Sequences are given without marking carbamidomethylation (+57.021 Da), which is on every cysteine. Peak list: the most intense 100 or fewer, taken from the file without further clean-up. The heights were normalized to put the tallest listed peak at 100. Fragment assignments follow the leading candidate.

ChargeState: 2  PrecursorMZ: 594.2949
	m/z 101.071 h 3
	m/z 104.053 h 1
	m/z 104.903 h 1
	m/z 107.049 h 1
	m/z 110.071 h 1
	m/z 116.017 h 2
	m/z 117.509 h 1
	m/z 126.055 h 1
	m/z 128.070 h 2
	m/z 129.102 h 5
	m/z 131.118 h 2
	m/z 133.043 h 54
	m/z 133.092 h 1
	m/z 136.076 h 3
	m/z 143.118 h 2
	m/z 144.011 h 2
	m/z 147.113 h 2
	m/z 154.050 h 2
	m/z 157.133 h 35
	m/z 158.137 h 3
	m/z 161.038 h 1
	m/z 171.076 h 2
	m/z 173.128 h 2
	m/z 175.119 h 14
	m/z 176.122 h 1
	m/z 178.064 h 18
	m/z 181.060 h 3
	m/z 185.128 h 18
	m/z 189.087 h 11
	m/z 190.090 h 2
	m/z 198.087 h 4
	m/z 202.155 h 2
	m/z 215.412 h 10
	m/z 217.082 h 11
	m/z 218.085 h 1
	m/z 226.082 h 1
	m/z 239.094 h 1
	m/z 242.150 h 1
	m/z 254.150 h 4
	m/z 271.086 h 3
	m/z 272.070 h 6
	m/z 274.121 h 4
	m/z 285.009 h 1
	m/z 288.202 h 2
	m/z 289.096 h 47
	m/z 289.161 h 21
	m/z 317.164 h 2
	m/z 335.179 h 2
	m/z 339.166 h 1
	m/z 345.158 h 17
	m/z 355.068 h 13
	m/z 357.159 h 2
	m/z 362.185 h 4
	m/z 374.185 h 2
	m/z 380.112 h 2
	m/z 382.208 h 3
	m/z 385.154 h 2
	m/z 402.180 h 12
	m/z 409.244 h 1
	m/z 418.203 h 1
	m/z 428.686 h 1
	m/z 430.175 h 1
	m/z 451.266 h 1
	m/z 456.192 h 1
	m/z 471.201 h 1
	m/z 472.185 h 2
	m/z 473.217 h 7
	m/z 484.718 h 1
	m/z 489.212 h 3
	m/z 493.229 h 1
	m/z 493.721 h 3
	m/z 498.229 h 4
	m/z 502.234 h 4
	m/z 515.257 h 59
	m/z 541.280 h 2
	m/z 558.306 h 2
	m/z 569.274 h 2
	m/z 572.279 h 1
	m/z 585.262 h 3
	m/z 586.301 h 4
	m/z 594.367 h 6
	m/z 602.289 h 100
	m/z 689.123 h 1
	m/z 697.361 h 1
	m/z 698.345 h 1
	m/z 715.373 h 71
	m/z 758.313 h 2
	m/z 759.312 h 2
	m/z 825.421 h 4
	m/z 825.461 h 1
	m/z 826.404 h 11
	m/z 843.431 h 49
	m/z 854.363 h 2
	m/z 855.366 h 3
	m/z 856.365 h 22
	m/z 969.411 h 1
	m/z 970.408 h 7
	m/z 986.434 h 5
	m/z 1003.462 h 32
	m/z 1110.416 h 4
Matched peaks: 101.071 [Q immonium]; 133.043 [C(cam) immonium]; 157.133 [a2]; 158.137 [a2 13C]; 175.119 [y1]; 176.122 [y1 13C]; 185.128 [b2]; 242.150 [internal QL]; 274.121 [internal LC]; 289.096 [internal CQ]; 289.161 [y2]; 317.164 [a3]; 345.158 [b3]; 402.180 [internal LCQ]; 418.203 [y3]; 456.192 [b4-17]; 473.217 [b4]; 489.212 [internal CQLS]; 493.229 [y8-18^2]; 493.721 [y8-17^2]; 498.229 [y4-17]; 502.234 [y8^2]; 515.257 [y4]; 558.306 [a5]; 569.274 [b5-17]; 585.262 [y5-17]; 586.301 [b5]; 602.289 [y5]; 697.361 [y6-18]; 698.345 [y6-17]; 715.373 [y6]; 825.421 [y7-18]; 826.404 [y7-17]; 843.431 [y7]; 986.434 [y8-17]; 1003.462 [y8]
Peptide: ALCQLSPENR 99%
Formula: C48H82N16O17S | Precursor error: -1.0 ppm | Cleavages seen: 8 of 9 | Taxon: Synechocystis sp. | Neutral mass: 1186.575 Da | Residues whose order the peaks leave open: A1-L2

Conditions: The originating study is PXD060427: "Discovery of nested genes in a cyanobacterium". Sample source (organism): Synechocystis sp. PCC 6803. The peptides result from digestion with trypsin. For these measurements the instrument was Q Exactive HF. Processing: isotope clusters collapsed and converted to charge 1; other peaks left as measured.